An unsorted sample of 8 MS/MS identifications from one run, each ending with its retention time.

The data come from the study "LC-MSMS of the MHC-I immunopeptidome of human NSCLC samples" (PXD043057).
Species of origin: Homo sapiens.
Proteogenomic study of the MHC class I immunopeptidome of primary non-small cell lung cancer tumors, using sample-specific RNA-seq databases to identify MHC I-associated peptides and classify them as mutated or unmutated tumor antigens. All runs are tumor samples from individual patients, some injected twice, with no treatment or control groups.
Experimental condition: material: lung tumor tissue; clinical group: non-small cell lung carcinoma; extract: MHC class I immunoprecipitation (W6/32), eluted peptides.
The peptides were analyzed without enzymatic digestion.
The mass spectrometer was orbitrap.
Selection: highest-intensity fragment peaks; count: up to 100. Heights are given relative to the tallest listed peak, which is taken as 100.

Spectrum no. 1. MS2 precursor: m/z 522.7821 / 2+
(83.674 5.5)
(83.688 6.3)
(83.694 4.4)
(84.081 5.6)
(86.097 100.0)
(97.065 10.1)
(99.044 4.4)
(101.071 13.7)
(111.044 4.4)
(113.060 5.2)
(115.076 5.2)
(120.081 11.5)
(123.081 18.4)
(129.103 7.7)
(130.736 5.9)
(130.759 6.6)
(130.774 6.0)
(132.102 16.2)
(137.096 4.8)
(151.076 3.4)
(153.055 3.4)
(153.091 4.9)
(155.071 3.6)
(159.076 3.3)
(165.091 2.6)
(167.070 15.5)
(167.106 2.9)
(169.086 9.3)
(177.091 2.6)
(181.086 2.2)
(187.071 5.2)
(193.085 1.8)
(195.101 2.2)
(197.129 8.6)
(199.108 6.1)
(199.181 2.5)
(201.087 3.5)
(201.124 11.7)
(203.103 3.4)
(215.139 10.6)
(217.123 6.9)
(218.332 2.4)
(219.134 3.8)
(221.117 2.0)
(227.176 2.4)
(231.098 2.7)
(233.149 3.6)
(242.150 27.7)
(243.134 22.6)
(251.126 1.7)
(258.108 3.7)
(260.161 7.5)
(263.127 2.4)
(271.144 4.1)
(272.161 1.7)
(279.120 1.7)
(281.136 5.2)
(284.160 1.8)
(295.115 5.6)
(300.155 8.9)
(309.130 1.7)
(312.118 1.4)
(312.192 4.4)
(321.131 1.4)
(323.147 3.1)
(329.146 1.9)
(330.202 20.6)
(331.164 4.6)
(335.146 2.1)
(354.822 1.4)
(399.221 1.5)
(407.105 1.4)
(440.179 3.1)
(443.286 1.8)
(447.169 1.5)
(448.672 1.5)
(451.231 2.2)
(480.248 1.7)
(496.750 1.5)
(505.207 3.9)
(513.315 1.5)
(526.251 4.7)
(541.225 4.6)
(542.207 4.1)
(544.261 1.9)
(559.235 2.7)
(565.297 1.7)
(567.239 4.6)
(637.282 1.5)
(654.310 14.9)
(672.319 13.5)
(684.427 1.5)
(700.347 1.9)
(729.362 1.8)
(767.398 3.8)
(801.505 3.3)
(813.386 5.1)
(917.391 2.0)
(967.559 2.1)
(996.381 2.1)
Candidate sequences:
1. QEAETLIQI (prob. 0.99)
Marked peaks:
- 132.102: y(1)
- 260.161: y(2)
- 258.108: b(2)
- 329.146: b(3)
- 559.235: b(5)
- 672.319: b(6)
- 242.150: y(2)-H2O
- 243.134: y(2)-NH3
- 312.118: b(3)-NH3
- 440.179: b(4)-H2O
- 541.225: b(5)-H2O
- 542.207: b(5)-NH3
- 654.310: b(6)-H2O
- 767.398: b(7)-H2O
- 101.071: a(1)
- 86.097: immonium L/I
RT (min): 72.7

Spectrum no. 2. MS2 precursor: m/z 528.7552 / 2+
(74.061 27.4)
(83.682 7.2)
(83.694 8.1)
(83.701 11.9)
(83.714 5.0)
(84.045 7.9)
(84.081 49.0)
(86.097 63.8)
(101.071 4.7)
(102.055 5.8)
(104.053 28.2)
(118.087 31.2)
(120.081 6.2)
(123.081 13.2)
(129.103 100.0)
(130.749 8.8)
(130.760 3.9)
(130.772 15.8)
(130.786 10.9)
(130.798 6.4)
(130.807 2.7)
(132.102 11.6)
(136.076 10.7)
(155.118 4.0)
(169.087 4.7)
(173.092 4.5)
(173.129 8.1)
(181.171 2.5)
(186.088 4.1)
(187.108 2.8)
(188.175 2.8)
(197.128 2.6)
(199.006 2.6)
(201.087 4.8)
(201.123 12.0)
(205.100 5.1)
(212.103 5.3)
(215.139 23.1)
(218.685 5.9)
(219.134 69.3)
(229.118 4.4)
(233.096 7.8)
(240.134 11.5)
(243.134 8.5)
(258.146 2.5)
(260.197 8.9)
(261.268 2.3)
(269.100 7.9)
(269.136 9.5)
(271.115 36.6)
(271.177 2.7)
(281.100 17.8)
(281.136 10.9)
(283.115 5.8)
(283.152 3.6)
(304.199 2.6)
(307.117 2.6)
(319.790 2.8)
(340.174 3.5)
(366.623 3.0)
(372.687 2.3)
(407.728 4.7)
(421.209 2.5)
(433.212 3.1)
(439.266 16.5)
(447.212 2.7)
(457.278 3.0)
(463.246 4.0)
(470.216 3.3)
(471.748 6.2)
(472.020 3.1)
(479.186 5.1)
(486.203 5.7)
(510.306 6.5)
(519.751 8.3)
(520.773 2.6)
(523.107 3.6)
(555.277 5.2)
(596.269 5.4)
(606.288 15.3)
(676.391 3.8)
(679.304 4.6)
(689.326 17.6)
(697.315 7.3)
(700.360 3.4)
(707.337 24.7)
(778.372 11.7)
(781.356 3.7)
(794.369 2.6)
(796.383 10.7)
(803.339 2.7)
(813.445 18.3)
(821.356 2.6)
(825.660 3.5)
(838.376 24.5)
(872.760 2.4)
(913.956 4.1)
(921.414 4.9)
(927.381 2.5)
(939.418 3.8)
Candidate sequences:
1. KEYGQTMTV (prob. 0.99)
Marked peaks:
- 118.087: y(1)
- 219.134: y(2)
- 258.146: b(2)
- 421.209: b(3)
- 606.288: b(5)
- 707.337: b(6)
- 838.376: b(7)
- 939.418: b(8)
- 470.216: b(8)++
- 201.123: y(2)-H2O
- 433.212: y(4)-H2O
- 781.356: y(7)-H2O
- 240.134: b(2)-H2O
- 689.326: b(6)-H2O
- 821.356: b(7)-NH3
- 921.414: b(8)-H2O
- 519.751: prec-H2O++
- 74.061: immonium T
- 84.045: immonium E-H2O
- 84.081: immonium K-NH3
- 101.071: immonium Q
- 102.055: immonium E
- 104.053: immonium M
- 136.076: immonium Y
Likely also present: LEHSETVKI, charge 2, m/z 528.29; its peaks: y(1) 132.102, b(2) 243.134, y(2) 260.197, b(5) 596.269, y(6) 676.391, b(6) 697.315, b(7) 796.383, y(7) 813.445
RT (min): 40.0

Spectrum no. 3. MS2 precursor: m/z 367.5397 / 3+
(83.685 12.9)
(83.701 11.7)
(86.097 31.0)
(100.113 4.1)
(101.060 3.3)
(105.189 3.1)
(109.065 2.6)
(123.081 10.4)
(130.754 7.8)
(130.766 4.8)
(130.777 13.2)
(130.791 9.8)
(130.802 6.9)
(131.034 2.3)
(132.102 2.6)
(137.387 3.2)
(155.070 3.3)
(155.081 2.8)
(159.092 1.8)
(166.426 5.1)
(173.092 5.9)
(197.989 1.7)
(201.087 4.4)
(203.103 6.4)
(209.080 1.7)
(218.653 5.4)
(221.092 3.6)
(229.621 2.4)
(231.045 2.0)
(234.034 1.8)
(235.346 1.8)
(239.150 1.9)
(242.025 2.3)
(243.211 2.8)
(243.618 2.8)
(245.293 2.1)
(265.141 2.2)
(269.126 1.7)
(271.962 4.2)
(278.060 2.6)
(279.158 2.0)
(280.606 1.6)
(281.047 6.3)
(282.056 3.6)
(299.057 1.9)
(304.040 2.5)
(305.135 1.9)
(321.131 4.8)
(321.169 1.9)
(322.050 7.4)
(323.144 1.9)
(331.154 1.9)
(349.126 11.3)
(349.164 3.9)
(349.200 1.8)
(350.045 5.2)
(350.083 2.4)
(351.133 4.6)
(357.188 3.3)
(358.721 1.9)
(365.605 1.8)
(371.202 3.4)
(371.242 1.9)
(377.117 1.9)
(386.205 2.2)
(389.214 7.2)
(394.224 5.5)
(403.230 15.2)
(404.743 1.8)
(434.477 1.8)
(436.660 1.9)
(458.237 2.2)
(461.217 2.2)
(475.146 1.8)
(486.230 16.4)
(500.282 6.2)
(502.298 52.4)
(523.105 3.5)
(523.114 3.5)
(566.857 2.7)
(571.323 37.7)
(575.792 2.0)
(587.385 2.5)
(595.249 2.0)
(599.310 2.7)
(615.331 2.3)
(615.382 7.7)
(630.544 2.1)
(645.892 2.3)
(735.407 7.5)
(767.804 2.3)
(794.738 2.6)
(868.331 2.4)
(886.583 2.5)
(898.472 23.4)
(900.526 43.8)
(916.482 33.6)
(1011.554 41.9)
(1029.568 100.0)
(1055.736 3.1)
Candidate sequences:
1. AEREIVRDI (prob. 0.99)
Marked peaks:
- 132.102: y(1)
- 403.230: y(3)
- 502.298: y(4)
- 615.382: y(5)
- 900.526: y(7)
- 1029.568: y(8)
- 201.087: b(2)
- 357.188: b(3)
- 486.230: b(4)
- 243.618: b(4)++
- 599.310: b(5)
- 386.205: y(3)-NH3
- 1011.554: y(8)-H2O
- 173.092: a(2)
- 458.237: a(4)
- 571.323: a(5)
- 371.202: internal VRD
- 86.097: immonium L/I
RT (min): 43.1

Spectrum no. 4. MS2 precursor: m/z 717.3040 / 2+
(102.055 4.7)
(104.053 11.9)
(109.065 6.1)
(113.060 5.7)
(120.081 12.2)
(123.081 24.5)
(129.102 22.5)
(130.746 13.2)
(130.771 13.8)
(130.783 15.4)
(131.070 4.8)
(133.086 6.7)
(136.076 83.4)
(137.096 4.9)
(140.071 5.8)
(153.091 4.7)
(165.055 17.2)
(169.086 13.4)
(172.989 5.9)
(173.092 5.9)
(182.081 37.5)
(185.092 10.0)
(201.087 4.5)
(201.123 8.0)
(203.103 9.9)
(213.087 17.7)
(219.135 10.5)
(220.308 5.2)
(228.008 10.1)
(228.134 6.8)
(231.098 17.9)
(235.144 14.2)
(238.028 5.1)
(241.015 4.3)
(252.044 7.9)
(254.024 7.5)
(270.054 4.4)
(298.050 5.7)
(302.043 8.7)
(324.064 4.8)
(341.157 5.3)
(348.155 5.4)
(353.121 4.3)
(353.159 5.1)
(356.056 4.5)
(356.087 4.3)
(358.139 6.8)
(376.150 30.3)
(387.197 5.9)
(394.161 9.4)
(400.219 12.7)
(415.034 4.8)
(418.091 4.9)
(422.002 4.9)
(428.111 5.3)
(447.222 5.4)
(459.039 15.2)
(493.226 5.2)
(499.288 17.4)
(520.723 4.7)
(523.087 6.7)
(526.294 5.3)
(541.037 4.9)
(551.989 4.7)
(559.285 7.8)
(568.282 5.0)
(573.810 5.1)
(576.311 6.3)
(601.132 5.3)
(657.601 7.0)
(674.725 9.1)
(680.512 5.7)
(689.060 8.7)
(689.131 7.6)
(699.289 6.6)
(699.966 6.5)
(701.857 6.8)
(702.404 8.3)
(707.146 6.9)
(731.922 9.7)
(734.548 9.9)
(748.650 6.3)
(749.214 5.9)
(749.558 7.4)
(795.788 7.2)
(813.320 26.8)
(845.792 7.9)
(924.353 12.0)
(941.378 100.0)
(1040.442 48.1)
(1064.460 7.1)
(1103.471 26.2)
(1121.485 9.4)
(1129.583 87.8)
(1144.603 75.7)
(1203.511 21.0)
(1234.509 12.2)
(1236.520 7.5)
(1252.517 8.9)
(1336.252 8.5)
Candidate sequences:
1. ETYVQDRGDGMY (prob. 0.99)
Marked peaks:
- 182.081: y(1)
- 813.320: y(7)
- 941.378: y(8)
- 1040.442: y(9)
- 520.723: y(9)++
- 1203.511: y(10)
- 231.098: b(2)
- 394.161: b(3)
- 493.226: b(4)
- 1064.460: b(9)
- 1121.485: b(10)
- 1252.517: b(11)
- 924.353: y(8)-NH3
- 213.087: b(2)-H2O
- 376.150: b(3)-H2O
- 1103.471: b(10)-H2O
- 1234.509: b(11)-H2O
- 102.055: a(1)
- 203.103: a(2)
- 104.053: immonium M
- 136.076: immonium Y
RT (min): 42.1

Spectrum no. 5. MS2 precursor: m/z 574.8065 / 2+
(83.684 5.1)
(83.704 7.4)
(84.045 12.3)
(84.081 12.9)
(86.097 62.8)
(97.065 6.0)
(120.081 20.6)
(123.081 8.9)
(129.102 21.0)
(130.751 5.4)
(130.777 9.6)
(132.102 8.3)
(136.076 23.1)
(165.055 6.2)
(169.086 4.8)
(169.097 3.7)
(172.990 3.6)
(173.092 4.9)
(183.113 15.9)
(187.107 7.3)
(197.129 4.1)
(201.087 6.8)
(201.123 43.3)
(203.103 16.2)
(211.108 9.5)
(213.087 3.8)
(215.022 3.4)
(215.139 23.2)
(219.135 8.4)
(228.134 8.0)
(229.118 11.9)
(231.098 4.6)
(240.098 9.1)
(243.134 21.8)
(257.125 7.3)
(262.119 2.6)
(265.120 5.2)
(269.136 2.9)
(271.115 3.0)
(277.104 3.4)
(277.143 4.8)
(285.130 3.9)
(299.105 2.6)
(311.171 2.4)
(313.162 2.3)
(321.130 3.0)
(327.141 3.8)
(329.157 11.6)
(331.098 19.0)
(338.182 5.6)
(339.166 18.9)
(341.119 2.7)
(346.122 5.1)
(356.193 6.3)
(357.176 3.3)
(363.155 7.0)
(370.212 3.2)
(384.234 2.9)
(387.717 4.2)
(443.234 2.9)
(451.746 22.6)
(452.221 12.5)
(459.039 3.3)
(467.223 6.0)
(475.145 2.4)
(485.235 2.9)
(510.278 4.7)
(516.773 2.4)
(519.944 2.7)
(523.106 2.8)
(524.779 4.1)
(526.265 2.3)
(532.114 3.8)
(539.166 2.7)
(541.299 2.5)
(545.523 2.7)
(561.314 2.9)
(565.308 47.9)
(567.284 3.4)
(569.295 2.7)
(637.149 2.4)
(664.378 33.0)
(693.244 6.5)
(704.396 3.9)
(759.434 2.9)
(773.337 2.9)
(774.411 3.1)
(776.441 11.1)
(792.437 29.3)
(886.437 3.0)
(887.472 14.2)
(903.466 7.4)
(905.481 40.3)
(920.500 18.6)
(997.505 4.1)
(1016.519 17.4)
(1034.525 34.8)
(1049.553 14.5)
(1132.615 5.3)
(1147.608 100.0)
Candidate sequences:
1. EVQQVLNRY (prob. 0.99)
Marked peaks:
- 338.182: y(2)
- 452.221: y(3)
- 565.308: y(4)
- 664.378: y(5)
- 792.437: y(6)
- 920.500: y(7)
- 229.118: b(2)
- 357.176: b(3)
- 485.235: b(4)
- 903.466: y(7)-NH3
- 211.108: b(2)-H2O
- 339.166: b(3)-H2O
- 467.223: b(4)-H2O
- 201.123: a(2)
- 356.193: internal VQQ
- 384.234: internal LNR
- 84.045: immonium E-H2O
- 86.097: immonium L/I
- 136.076: immonium Y
RT (min): 46.4

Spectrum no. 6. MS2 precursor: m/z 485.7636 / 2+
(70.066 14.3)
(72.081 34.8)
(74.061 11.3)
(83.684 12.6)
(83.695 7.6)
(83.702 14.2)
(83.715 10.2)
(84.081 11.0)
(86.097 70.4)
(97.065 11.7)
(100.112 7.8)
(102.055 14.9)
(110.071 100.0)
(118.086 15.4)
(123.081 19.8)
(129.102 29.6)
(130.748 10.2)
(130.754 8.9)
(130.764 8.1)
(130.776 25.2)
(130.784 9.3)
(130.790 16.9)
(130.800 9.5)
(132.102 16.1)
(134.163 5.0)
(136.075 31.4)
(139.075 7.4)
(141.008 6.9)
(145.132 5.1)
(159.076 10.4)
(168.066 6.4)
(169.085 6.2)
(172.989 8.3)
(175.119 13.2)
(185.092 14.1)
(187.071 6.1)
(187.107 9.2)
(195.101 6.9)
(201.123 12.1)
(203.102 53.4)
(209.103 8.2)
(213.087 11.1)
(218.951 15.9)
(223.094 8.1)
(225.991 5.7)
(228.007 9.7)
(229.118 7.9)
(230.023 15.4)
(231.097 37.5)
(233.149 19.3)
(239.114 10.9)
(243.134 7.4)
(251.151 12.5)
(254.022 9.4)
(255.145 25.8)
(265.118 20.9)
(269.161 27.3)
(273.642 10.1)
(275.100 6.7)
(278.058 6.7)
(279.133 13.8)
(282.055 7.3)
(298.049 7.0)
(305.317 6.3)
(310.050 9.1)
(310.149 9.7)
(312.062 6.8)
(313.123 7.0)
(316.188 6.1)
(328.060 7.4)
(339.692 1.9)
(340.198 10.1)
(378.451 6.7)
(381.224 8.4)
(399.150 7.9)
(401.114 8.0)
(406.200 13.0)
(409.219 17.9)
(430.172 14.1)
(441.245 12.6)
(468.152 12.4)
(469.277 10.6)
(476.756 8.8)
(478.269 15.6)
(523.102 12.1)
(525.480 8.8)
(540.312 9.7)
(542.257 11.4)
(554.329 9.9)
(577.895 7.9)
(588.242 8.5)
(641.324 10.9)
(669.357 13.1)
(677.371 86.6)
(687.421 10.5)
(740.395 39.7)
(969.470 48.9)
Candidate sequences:
1. TTVDLSVHV (prob. 0.99)
Marked peaks:
- 118.086: y(1)
- 255.145: y(2)
- 441.245: y(4)
- 554.329: y(5)
- 669.357: y(6)
- 203.102: b(2)
- 185.092: b(2)-H2O
- 74.061: a(1)
- 476.756: prec-H2O++
- 72.081: immonium V
- 86.097: immonium L/I
- 110.071: immonium H
RT (min): 48.3

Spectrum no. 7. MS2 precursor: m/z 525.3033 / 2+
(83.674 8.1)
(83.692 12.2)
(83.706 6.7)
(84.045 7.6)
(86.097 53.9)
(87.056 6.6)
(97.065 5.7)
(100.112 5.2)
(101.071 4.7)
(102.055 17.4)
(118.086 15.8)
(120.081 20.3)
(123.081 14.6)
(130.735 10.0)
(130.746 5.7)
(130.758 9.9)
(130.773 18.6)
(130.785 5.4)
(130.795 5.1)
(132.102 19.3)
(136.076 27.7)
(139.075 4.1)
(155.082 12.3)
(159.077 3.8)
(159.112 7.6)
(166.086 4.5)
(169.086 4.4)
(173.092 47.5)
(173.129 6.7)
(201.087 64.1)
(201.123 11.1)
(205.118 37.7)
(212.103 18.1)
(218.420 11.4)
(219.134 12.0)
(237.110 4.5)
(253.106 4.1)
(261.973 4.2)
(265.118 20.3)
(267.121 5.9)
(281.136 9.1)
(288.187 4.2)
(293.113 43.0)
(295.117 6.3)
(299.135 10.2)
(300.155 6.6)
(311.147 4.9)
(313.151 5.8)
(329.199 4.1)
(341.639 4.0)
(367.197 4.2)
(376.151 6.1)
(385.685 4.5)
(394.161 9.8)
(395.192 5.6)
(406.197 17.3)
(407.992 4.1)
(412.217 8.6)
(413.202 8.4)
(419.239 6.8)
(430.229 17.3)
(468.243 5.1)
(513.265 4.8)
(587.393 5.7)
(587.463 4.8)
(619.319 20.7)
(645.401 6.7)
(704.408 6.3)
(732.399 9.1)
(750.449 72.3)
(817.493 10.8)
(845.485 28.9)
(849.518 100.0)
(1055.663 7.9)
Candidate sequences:
1. AEVYRILSV (prob. 0.99)
Marked peaks:
- 118.086: y(1)
- 205.118: y(2)
- 750.449: y(6)
- 849.518: y(7)
- 201.087: b(2)
- 300.155: b(3)
- 619.319: b(5)
- 732.399: b(6)
- 845.485: b(7)
- 173.092: a(2)
- 704.408: a(6)
- 817.493: a(7)
- 173.129: internal LS-CO
- 201.123: internal LS
- 419.239: internal VYR
- 84.045: immonium E-H2O
- 86.097: immonium L/I
- 102.055: immonium E
- 136.076: immonium Y
RT (min): 69.8

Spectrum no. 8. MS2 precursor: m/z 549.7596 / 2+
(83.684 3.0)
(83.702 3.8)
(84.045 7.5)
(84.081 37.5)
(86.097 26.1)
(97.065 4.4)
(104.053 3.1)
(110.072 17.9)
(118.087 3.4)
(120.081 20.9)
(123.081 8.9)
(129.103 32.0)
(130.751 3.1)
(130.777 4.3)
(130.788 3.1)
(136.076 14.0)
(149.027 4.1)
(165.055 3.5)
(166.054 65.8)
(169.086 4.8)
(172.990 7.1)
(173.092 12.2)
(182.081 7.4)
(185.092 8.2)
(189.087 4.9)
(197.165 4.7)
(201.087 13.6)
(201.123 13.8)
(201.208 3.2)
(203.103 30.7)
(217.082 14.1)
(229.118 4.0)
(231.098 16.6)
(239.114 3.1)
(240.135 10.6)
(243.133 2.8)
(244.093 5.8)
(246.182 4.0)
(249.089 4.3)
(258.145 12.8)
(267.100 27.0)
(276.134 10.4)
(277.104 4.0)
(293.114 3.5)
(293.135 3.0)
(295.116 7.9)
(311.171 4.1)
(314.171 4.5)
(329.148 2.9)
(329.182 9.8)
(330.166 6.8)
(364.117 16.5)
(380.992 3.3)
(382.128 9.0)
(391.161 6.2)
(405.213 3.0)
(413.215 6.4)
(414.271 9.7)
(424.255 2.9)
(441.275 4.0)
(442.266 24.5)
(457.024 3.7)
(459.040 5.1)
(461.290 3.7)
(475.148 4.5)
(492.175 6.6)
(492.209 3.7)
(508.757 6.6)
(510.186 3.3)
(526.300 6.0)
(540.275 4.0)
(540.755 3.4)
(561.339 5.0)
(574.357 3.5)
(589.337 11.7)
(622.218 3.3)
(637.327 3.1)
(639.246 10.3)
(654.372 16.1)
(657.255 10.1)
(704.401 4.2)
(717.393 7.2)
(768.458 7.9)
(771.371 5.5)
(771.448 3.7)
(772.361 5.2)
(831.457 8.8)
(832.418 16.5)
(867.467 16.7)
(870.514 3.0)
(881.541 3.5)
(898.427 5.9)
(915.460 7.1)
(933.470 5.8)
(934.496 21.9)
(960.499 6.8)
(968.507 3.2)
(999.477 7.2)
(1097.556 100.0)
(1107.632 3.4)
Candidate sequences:
1. KEAIFQDTM[Oxidation] (prob. 0.99)
Marked peaks:
- 166.054: y(1)
- 267.100: y(2)
- 382.128: y(3)
- 510.186: y(4)
- 657.255: y(5)
- 258.145: b(2)
- 329.182: b(3)
- 442.266: b(4)
- 589.337: b(5)
- 717.393: b(6)
- 832.418: b(7)
- 933.470: b(8)
- 203.103: y(2)-CH4SO
- 249.089: y(2)-H2O
- 364.117: y(3)-H2O
- 492.175: y(4)-H2O
- 639.246: y(5)-H2O
- 240.135: b(2)-H2O
- 311.171: b(3)-H2O
- 424.255: b(4)-H2O
- 915.460: b(8)-H2O
- 414.271: a(4)
- 561.339: a(5)
- 540.755: prec-H2O++
- 314.171: internal EAI
- 391.161: internal FQD
- 492.209: internal FQDT
- 84.045: immonium E-H2O
- 84.081: immonium K-NH3
- 86.097: immonium L/I
- 104.053: immonium M
- 120.081: immonium F
RT (min): 41.7